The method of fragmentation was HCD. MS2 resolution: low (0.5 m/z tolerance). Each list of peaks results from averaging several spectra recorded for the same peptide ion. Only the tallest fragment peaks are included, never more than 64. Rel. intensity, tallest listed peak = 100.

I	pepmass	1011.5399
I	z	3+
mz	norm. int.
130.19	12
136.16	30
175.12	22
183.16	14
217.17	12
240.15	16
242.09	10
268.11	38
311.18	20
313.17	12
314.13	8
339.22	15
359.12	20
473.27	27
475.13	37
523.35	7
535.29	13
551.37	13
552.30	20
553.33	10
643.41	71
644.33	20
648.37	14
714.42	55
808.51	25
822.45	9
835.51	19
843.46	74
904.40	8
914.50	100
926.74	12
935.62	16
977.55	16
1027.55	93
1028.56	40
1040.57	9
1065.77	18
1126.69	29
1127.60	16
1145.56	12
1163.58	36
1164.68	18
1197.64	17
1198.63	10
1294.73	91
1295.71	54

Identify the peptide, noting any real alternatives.
1. QAGVPVIGLAAGEPDFDTPAVIAEAGINAIR - confident, 99%

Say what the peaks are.
175.12: y1, 183.16: b2-NH3, 240.15: b3-NH3, 339.22: b4-NH3, 359.12: y3, 473.27: y4, 535.29: b6-NH3, 552.30: b6, 643.41: y6, 644.33: y6 isotope, 648.37: b7-NH3, 714.42: y7, 835.51: b9, 843.46: y8, 914.50: y9, 935.62: y18++, 977.55: b11, 1027.55: y10, 1126.69: y11, 1127.60: y11 isotope, 1145.56: b13-H2O, 1163.58: b13, 1164.68: b13 isotope, 1197.64: y12, 1198.63: y12 isotope, 1294.73: y13, 1295.71: y13 isotope

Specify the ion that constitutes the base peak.
The peak at m/z 914.50 is the ion y9, which here means the last 9 residues (AEAGINAIR), charge 1+.

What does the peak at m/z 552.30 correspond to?
That's b6 at m/z 552.30, in other words the first 6 residues (QAGVPV), charge 1+.

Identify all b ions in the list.
b6, b9, b11 and b13.